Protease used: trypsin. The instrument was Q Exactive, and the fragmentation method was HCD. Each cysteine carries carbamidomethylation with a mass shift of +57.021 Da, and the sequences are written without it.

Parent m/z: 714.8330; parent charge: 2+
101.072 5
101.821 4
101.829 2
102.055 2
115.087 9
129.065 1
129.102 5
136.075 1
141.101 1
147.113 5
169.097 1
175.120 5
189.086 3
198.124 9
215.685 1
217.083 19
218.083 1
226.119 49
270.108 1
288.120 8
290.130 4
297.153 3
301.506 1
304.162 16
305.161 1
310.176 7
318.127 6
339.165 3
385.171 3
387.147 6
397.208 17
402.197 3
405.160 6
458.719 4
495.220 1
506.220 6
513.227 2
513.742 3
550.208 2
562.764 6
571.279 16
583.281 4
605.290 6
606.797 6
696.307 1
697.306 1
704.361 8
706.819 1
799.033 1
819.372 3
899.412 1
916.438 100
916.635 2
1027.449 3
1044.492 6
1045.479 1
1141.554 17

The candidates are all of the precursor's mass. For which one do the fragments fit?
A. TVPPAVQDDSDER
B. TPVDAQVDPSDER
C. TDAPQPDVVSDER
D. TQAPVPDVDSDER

C, that is, TDAPQPDVVSDER. The matched b and y ions number 3 for A, 3 for B, 16 for C and 3 for D.

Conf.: 0.99
Interpreted peaks:
y8+ 916.44
PQ internal 226.12
b2+ 217.08
y10+ 1141.55
y10++ 571.28
y2+ 304.16
PQ-CO internal 198.12
y6+ 704.36
b3+ 288.12
y9+ 1044.49
y5+ 605.29
y4+ 506.22
y11++ 606.80
y10-NH3++ 562.76
immonium Q 101.07
y1+ 175.12
y8++ 458.72
b4+ 385.17
APQ internal 297.15
y7+ 819.37
a2+ 189.09
y9-H2O++ 513.74
b5+ 513.23
immonium E 102.06
b5-H2O+ 495.22
AP internal 169.10
AP-CO internal 141.10
b3-H2O+ 270.11
y8-NH3+ 899.41